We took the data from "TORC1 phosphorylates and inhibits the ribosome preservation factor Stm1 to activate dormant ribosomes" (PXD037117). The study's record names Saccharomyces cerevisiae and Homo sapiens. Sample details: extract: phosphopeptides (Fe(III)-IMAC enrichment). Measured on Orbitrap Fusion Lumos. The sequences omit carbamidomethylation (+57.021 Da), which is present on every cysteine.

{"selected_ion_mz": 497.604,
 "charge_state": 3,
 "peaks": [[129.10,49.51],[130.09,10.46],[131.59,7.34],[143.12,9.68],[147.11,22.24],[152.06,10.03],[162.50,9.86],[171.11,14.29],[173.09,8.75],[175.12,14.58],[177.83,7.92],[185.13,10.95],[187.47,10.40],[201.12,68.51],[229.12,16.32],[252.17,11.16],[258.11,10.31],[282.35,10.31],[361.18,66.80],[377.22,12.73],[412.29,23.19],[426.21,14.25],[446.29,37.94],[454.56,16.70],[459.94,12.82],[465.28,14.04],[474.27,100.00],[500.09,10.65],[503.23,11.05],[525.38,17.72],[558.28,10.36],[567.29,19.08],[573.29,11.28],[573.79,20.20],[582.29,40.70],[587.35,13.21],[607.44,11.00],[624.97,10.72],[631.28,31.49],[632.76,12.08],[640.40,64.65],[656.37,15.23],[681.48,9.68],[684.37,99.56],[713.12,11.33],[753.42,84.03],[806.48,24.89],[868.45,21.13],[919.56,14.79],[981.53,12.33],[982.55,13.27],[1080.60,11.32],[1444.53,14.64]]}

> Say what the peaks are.
y1 (175.12); y3 (361.18); y4 (474.27); y5 (587.35); y7++ (426.21); b4 (412.29); b5 (525.38); b6 (640.40); y6-H3PO4 (656.37); y7-H3PO4 (753.42); y7-H3PO4++ (377.22); y8-H3PO4 (868.45); y9-H3PO4 (981.53); y10-H3PO4 (1080.60); b8-H3PO4 (806.48); b9-H3PO4 (919.56); int AV-CO (143.12); int AV (171.11); int LA (185.13); int LD-CO (201.12); int LD (229.12); y9-H3PO4 13C (982.55)

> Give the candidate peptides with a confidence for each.
KLAVLDPS(+79.97)ILGER
Confidence in the match: 0.99